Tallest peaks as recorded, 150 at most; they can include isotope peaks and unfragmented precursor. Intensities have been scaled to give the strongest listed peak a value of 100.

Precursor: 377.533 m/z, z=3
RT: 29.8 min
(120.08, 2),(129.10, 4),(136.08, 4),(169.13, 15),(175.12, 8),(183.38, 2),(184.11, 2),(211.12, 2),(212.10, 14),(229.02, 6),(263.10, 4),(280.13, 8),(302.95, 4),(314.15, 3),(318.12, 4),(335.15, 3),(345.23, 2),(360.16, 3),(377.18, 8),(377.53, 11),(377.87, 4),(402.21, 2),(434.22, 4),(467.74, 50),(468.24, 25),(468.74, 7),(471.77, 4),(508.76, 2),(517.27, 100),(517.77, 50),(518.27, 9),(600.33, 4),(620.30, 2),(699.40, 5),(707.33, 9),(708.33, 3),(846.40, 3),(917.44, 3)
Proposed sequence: PVARSWVC(+57.02)R [very high, 99%]
PTMs: carbamidomethylation on C8
Chemical formula: C49H79N17O12S
Bonds covered: 7 of 8
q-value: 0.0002
Protein: Small ribosomal subunit protein uS4 (RPS9, P46781)
Location: 2-10
Species: Homo sapiens
Measured neutral mass: 1129.577 Da
Stretches of unproven order: A3-R4
Fragment ions:
- 175.12: y1
- 335.15: y2
- 434.22: y3
- 620.30: y4
- 707.33: y5
- 467.74: y7^2
- 517.27: y8^2
- 318.12: y2-NH3
- 846.40: y6-NH3
- 917.44: y7-NH3
- 508.76: y8-NH3^2
- 169.13: a2
- 377.53: prec^3
- 468.24: y7^2 iso1
- 468.74: y7^2 iso2
- 517.77: y8^2 iso1
- 518.27: y8^2 iso2
- 708.33: y5 iso1

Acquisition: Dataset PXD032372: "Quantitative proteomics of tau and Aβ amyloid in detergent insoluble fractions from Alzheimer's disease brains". Taxonomy: Homo sapiens. The sample: material: frontal cortex; clinical group: Alzheimer's disease. Cleaved with Lys-N. Run on Orbitrap Eclipse, fragmented with HCD.